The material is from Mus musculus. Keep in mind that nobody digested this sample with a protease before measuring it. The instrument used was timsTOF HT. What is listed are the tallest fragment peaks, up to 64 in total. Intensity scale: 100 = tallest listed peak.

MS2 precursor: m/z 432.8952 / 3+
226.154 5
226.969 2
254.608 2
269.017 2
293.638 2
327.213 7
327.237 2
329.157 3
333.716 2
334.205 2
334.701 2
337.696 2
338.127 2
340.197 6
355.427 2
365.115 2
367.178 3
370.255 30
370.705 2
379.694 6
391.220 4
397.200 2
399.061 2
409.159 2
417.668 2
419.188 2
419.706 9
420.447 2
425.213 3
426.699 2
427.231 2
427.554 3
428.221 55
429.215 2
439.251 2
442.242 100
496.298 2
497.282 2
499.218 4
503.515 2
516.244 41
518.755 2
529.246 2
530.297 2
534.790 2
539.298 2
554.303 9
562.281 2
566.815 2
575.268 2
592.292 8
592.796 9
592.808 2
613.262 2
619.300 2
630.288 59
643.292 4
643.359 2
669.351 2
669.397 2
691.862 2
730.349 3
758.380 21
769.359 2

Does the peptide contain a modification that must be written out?
No, nothing to report.

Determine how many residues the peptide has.
Residues: 11.

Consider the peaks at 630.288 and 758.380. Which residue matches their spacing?
Gap 128.092: lysine (K), residue mass 128.095.

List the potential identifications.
{"IGRDPKNPRED": "secure"}

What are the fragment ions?
226.154 int. PK
327.213 b3
329.157 int. GRD
340.197 int. PKN
379.694 y6^2
391.220 b7^2
419.188 y3
419.706 y7-17^2
425.213 b4-17
428.221 y7^2
442.242 b4
496.298 int. KNPR
497.282 int. RDPK
499.218 y4-17
516.244 y4
539.298 b5
592.292 y10^2
592.796 y10^2 isotope
613.262 y5-17
630.288 y5
758.380 y6

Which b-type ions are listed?
b3, b4, b5 and b7.

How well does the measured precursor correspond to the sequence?
Since the calculated m/z is 432.8933, the error works out to +4.3 ppm.